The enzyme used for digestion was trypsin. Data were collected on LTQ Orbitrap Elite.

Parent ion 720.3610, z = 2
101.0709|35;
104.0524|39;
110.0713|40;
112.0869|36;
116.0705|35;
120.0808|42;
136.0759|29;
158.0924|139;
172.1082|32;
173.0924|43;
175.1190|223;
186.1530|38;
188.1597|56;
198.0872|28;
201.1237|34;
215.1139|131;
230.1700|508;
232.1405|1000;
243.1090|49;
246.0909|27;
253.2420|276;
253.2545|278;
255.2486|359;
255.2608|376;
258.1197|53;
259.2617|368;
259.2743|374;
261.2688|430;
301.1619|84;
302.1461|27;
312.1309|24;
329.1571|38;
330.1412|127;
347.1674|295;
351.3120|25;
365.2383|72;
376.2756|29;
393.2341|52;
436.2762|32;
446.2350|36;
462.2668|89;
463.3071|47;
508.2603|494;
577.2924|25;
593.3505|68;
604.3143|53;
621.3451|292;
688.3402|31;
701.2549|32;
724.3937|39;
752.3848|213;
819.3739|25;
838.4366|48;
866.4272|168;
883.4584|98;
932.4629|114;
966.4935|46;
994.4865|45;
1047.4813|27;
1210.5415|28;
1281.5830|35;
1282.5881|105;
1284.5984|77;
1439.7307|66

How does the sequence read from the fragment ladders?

The precursor appears at m/z 720.3610 with charge 2+; its neutral mass is 1438.707 Da.

With water plus a proton (19.018) as the starting point, the y ladder from the C-terminus reads:
y1 175.1190: +156.1012 = R
y2 232.1405: +57.0215 = G
y3 347.1674: +115.0269 = perhaps D
y4 446.2350: +99.0676 = V
y6 688.3402: +242.1052 = possibly N + Q (order not shown)
y7 819.3739: +131.0337 = M
y8 932.4629: +113.0890 = L/I
y9 1047.4813: +115.0184 = D
From the last y ion to the whole peptide (MH+): 392.23 = Y with the terminal +229.16

Take a proton (1.007) as the start and read the b series from the N-terminus:
b1 393.2341: +392.2268 = Y with the terminal +229.16
b2 508.2603: +115.0262 = D
b3 621.3451: +113.0848 = L/I
b4 752.3848: +131.0397 = M
b5 866.4272: +114.0424 = N
b6 994.4865: +128.0593 = Q

The steps fix (tmt)-YDLMNQV<115.0269>GR, where a mass stands for residues that they leave open. Read L as L or I.

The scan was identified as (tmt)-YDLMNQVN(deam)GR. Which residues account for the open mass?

N(deam) accounts for the 115.0269 gap (calc. 115.027).
Total: 1438.708 Da calculated, 1438.707 Da from the precursor.

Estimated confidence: 0.99
Labelled peaks:
y2+ 232.1405
intact tag 230.1700
b2+ 508.2603
y3+ 347.1674
b3+ 621.3451
y1+ 175.1190
b4+ 752.3848
b5+ 866.4272
y1-NH3+ 158.0924
y2-NH3+ 215.1139
y3-NH3+ 330.1412
y8+ 932.4629
a1+ 365.2383
a3+ 593.3505
b1+ 393.2341
internal NQ 243.1090
a5+ 838.4366
a6+ 966.4935
b6+ 994.4865
M immonium 104.0524
a4+ 724.3937
y3-H2O+ 329.1571
y4+ 446.2350
R-NH3 immonium 112.0869
Q immonium 101.0709
y6+ 688.3402
Y immonium 136.0759
y9+ 1047.4813
internal MN 246.0909
y7+ 819.3739